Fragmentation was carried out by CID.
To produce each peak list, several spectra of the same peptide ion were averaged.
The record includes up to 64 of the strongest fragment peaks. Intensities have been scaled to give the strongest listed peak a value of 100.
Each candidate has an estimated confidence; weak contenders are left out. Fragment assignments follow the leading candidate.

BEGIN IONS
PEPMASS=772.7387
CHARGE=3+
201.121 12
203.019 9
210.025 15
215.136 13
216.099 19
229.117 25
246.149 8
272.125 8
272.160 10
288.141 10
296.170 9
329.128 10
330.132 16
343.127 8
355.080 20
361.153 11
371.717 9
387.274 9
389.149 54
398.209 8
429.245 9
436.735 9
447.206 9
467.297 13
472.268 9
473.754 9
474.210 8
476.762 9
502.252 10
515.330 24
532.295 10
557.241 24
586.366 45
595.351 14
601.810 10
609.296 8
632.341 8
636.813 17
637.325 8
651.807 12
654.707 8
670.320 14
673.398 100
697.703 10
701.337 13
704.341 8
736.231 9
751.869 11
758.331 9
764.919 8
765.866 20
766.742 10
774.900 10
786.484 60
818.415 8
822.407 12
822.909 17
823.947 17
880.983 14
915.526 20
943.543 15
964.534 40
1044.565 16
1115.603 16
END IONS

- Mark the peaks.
  201.121 a2 | 229.117 b2 | 272.125 internal-AAE | 272.160 internal-ISA | 329.128 internal-C[+57.0215]PA | 330.132 internal-AEE | 361.153 a3 | 387.274 y3 | 389.149 b3 | 467.297 internal-PAIGK | 515.330 y4 | 557.241 b5 | 586.366 y5 | 595.351 internal-PAIGKQ | 670.320 b6 | 673.398 y6 | 701.337 b13^2+ | 765.866 b14^2+ | 766.742 precursor-18^3+ | 786.484 y7 | 822.407 b15^2+ | 822.909 b15^2+ isotope | 823.947 y15^2+ | 915.526 y8 | 964.534 y18^2+ | 1044.565 y9 | 1115.603 y10

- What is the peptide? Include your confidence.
  LDC[+57.0215]PAIGKQFAAEEISAQVLR (0.99)

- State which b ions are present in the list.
  b2, b3, b5, b6, b13, b14 and b15.